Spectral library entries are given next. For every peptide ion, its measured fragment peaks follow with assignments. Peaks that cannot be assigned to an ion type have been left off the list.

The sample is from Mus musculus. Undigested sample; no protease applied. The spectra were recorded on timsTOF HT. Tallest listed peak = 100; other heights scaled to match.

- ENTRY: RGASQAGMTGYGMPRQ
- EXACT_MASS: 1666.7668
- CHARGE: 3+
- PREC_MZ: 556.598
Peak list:
	250.630,3 <b_5++>
	286.149,9 <b_6++>
	314.659,9 <b_7++>
	372.200,4 <b_4>
	380.178,5 <b_8++>
	400.230,39 <y_3>
	404.689,4 <y_7++>
	421.702,16 <b_9-H2O++>
	430.706,24 <b_9++>
	450.212,29 <b_10-H2O++>
	455.216,13 <y_8++>
	459.218,9 <b_10++>
	500.260,19 <b_5>
	531.272,23 <y_4>
	531.738,9 <b_11-H2O++>
	540.237,4 <y_10-H2O++>
	543.300,4 <a_6>
	550.592,26 <parent-H2O+++>
	550.928,32 <parent-NH3+++>
	560.258,5 <b_12-H2O++>
	569.255,4 <b_12++>
	571.292,14 <b_6>
	588.295,100 <y_5>
	611.293,4 <b_7-NH3>
	628.317,94 <b_7>
	634.774,3 <b_13++>
	751.356,49 <y_6>
	759.360,49 <b_8>
	808.378,67 <y_7>
	860.409,4 <b_9>
	909.428,30 <y_8>
	917.426,15 <b_10>
//
P(correct): 99%

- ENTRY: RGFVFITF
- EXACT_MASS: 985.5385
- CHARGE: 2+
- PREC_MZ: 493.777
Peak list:
	249.124,4 <y_2-H2O>
	267.133,13 <y_2>
	344.175,3 <b_3-NH3>
	361.198,1 <b_3>
	362.204,7 <y_3-H2O>
	380.221,2 <y_3>
	402.722,2 <b_7-NH3++>
	411.238,4 <b_7++>
	432.275,5 <a_4>
	443.243,3 <b_4-NH3>
	460.267,33 <b_4>
	484.767,3 <parent-H2O++>
	485.271,3 <parent-H2O++ M+1>
	579.340,27 <a_5>
	607.337,100 <b_5>
	608.351,1 <y_5-H2O>
	692.425,60 <a_6>
	720.421,73 <b_6>
	793.468,1 <a_7>
	803.459,4 <b_7-H2O>
	821.467,23 <b_7>
//
P(correct): 99%

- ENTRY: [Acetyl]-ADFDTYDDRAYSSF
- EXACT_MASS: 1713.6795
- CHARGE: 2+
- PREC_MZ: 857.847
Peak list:
	229.081,20 <b_2>
	253.118,55 <y_2>
	322.140,21 <y_3-H2O>
	340.151,100 <y_3>
	348.156,62 <a_3>
	376.150,57 <b_3>
	378.129,81 <int. DFD>
	479.176,41 <int. DFDT>
	491.177,54 <b_4>
	574.218,80 <b_5-H2O>
	592.225,87 <b_5>
	603.756,27 <y_10-H2O++>
	734.804,20 <y_12-H2O++>
	737.275,40 <b_6-H2O>
	845.384,19 <y_7>
	960.404,66 <y_8>
	1123.465,57 <y_9>
	1224.522,26 <y_10>
	1375.532,19 <b_11>
//
P(correct): 99%

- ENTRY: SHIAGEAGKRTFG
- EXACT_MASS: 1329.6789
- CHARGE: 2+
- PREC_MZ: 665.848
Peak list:
	225.095,66 <b_2>
	310.186,4 <a_3>
	338.180,87 <b_3>
	409.217,31 <b_4>
	461.747,9 <y_9++>
	466.241,5 <b_5>
	480.261,14 <y_4>
	497.259,7 <y_10++>
	504.272,7 <b_10++>
	553.797,11 <y_11++>
	554.797,22 <b_11++>
	595.283,8 <b_6>
	622.334,35 <y_12++>
	628.330,18 <b_12++>
	656.842,9 <parent-H2O++>
	736.406,19 <y_7>
	865.444,7 <y_8>
	905.435,3 <y_9-NH3>
	922.472,47 <y_9>
	975.506,6 <y_10-H2O>
	993.512,100 <y_10>
	1106.593,57 <y_11>
//
P(correct): 99%